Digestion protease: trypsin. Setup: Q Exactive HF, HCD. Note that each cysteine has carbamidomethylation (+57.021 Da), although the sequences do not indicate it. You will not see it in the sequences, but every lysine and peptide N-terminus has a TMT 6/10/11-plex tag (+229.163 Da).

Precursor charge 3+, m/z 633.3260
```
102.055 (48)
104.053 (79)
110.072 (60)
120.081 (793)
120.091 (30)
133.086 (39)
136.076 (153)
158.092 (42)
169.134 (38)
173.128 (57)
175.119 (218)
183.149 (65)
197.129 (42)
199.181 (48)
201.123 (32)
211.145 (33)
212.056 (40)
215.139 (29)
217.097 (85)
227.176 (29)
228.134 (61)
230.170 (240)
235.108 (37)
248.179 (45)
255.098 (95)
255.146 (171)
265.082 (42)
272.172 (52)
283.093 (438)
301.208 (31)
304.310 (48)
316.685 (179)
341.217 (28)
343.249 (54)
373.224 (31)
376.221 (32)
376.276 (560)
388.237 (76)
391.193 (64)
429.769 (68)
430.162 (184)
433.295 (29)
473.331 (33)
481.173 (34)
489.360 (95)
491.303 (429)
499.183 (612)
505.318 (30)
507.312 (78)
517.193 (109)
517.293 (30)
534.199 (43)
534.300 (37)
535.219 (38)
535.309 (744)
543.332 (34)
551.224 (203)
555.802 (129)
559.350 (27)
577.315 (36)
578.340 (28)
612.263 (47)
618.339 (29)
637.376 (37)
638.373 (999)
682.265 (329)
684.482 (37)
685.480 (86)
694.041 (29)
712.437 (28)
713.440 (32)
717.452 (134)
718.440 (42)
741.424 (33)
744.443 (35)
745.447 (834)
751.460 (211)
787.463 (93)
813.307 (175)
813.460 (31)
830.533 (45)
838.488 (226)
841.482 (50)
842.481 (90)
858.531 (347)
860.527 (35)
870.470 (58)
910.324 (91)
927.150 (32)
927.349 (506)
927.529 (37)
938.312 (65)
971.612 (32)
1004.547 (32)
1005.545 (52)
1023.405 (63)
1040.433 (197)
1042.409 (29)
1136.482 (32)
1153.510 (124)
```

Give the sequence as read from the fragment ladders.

A precursor at m/z 633.3260 with charge 3+ means a neutral mass of 1896.956 Da.

y ions: C-terminus first, starting mass water plus a proton (19.018):
y1 175.119: +156.101 = R
y3 391.193: +216.074 = possibly D + T, or E + S
y4 551.224: +160.031 = C(+57.02)
y5 682.265: +131.041 = M
y6 813.307: +131.042 = M
y7 927.349: +114.042 = N
y8 1040.433: +113.084 = L/I
y9 1153.510: +113.077 = L/I
Beyond the last y ion, up to the whole peptide (MH+): 744.45 = unidentified residues

For the b series, read from the N-terminus and start from a proton (1.007):
b1 301.208: +300.201 = A with the terminal +229.16
b2 388.237: +87.029 = S
b3 535.309: +147.072 = F
b5 745.447: +210.138 = possibly L/I + P
b6 858.531: +113.084 = L/I
b7 971.612: +113.081 = L/I

Reading, N- to C-terminus: ASF[210.138]LLNMMC[216.074]R (unresolved stretches are given as masses). Mass does not tell L from I, so L stands for either.

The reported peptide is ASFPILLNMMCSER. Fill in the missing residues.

The gap of 210.138 is PI, calculated 210.137.
The gap of 216.074 is SE, calculated 216.075.
Its calculated mass is 1896.946 Da, and the precursor gives 1896.956.

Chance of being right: 0.99
Explained peaks: imm E = 102.055 | imm M = 104.053 | imm F = 120.081 | y1-NH3+ = 158.092 | y1+ = 175.119 | int. PI-CO = 183.149 | int. IL-CO = 199.181 | int. PI = 211.145 | int. SF-H2O = 217.097 | int. IL = 227.176 | int. LN = 228.134 | cleaved tag = 230.170 | int. SF = 235.108 | b1+ = 301.208 | int. LLN = 341.217 | b2+ = 388.237 | y3+ = 391.193 | a3+ = 507.312 | b3-H2O+ = 517.293 | y4-NH3+ = 534.199 | b3+ = 535.309 | y4+ = 551.224 | y5+ = 682.265 | a5+ = 717.452 | b5+ = 745.447 | y6+ = 813.307 | a6+ = 830.533 | b6+ = 858.531 | y7-NH3+ = 910.324 | y7+ = 927.349 | b7+ = 971.612 | y8-NH3+ = 1023.405 | y8+ = 1040.433 | y9-NH3+ = 1136.482 | y9+ = 1153.510